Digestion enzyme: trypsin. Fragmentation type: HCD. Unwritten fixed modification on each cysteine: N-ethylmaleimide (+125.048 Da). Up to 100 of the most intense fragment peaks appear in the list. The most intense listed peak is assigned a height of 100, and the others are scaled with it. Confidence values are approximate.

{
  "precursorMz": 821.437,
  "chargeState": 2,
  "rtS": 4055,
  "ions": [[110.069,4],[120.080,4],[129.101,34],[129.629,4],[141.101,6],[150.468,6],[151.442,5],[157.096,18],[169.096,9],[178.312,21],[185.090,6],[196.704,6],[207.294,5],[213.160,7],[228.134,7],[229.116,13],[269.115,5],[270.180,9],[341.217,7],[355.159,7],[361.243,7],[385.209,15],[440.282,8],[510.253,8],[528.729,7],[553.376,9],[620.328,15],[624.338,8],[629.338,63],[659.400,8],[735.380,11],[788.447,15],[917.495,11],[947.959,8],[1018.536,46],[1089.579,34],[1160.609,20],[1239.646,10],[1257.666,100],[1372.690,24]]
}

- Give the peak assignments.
  361.24 (y3 +TLK); 659.40 (y6 +AVQ); 788.45 (y7 +E); 917.50 (y8 +E); 1018.54 (y9 +T); 1089.58 (y10 +A); 1160.61 (y11 +A); 1257.67 (y12 +P); 629.34 (y12++); 1372.69 (y13 +D); 157.10 (b2 +GV); 270.18 (b3 +L); 385.21 (b4 +D); 624.34 (b7 +PAA); 1239.65 (y12-H2O); 620.33 (y12-H2O++); 129.10 (a2); 141.10 (int(PA-CO)); 169.10 (int(PA)); 213.16 (int(VL)); 228.13 (int(VQ)); 229.12 (int(LD)); 355.16 (int(DPAA))

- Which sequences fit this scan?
  GVLDPAATEEAVQTLK
Probability: 0.99

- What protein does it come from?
  Actin cytoskeleton organization protein (FGENESH: predicted gene_7.191, A0A0K3CHD2, Rhodotorula toruloides), residues 690 to 705.

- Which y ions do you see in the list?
  y3, y6, y7, y8, y9, y10, y11, y12 and y13.

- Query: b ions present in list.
  b2, b3, b4 and b7.